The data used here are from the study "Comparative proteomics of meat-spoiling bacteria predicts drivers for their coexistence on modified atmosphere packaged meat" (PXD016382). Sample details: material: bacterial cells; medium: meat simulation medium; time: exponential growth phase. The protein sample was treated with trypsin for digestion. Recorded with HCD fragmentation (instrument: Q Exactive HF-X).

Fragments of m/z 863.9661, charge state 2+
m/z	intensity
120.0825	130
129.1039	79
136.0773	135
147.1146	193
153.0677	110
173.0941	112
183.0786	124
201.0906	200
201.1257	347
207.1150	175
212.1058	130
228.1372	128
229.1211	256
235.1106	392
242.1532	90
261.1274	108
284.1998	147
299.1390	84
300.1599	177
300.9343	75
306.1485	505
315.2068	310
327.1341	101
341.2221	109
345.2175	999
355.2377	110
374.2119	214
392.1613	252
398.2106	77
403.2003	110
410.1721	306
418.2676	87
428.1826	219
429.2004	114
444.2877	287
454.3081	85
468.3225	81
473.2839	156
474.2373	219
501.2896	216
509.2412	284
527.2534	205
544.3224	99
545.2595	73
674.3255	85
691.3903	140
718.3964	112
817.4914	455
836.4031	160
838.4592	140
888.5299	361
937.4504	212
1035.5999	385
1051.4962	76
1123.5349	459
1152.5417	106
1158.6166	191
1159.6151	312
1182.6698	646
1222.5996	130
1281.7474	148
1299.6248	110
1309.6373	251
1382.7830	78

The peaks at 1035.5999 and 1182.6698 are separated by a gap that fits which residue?
A residue mass of 147.0684, that of phenylalanine (F), matches the observed gap of 147.0699.

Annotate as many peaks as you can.
immonium F (120.08), y1-H2O (129.10), immonium Y (136.08), y1 (147.11), a2 (173.09), b2-H2O (183.08), b2 (201.09), b4-H2O (327.13), y3 (345.22), internal-PYI (374.21), b5-H2O (428.18), y4 (444.29), internal-PYIV (473.28), b6-H2O (527.25), b6 (545.26), b7-H2O (674.33), y7 (817.49), y8 (888.53), y9 (1035.60), b11-H2O (1152.54), y10 (1182.67), y11 (1281.75), y12 (1382.78)

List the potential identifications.
EAGSTVFFAPYIVPTK
Estimated confidence: very strong, 99%

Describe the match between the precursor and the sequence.
Referenced to the computed m/z of 863.9562, the error is +11.5 ppm.